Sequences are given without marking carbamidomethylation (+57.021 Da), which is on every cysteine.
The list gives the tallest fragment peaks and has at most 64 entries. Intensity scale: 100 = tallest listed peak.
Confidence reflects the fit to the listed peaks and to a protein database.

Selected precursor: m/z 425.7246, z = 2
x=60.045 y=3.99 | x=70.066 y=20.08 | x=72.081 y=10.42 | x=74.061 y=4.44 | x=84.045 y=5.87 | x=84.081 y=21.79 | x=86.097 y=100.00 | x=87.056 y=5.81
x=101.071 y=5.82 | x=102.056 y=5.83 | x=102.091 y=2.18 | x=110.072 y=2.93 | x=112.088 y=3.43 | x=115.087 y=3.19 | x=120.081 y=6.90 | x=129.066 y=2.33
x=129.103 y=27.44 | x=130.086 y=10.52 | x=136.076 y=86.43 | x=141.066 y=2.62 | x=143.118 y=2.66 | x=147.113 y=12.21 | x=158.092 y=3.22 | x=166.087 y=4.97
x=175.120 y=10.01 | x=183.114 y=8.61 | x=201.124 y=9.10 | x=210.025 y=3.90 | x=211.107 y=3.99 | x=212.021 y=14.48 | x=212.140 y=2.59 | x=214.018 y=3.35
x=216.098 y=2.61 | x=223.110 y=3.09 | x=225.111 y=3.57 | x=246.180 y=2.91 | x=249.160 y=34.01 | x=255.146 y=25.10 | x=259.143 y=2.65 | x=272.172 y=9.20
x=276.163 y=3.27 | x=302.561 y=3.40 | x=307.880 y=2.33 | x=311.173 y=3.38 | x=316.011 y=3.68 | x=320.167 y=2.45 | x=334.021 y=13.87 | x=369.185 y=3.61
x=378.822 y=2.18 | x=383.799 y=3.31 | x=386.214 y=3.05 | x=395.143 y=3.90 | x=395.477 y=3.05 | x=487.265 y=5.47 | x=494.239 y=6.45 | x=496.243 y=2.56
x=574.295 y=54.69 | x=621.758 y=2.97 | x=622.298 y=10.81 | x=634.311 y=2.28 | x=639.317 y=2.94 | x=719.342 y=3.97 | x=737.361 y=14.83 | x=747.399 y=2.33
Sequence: LYSTNPR, probability 99%
Monoisotopic mass: 849.4345 Da
Cleavages seen: 6 of 6
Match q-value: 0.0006
Taxon: Saccharomyces cerevisiae
Precursor neutral mass: 849.435 Da
Ion assignments: 60.045 -> immonium S, 70.066 -> immonium P, 74.061 -> immonium T, 86.097 -> immonium L/I, 87.056 -> immonium N, 112.088 -> immonium R-NH3, 136.076 -> immonium Y, 158.092 -> y1-NH3, 175.120 -> y1, 216.098 -> TN internal, 249.160 -> a2, 255.146 -> y2-NH3, 259.143 -> b2-H2O, 272.172 -> y2, 369.185 -> y6²⁺, 386.214 -> y3, 487.265 -> y4, 574.295 -> y5, 719.342 -> y6-H2O, 737.361 -> y6

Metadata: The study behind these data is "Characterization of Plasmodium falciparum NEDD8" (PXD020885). The material is from Saccharomyces cerevisiae. Recorded for this sample: strain: BY4741; material: anti-HA immunoprecipitate of cell lysate; genotype: rub1 deletion expressing HA-tagged P. falciparum NEDD8; treatment: anti-HA immunoprecipitation; medium: YPD; extract: in-gel tryptic digest. The digesting enzyme was trypsin. Acquired on Q Exactive HF with HCD.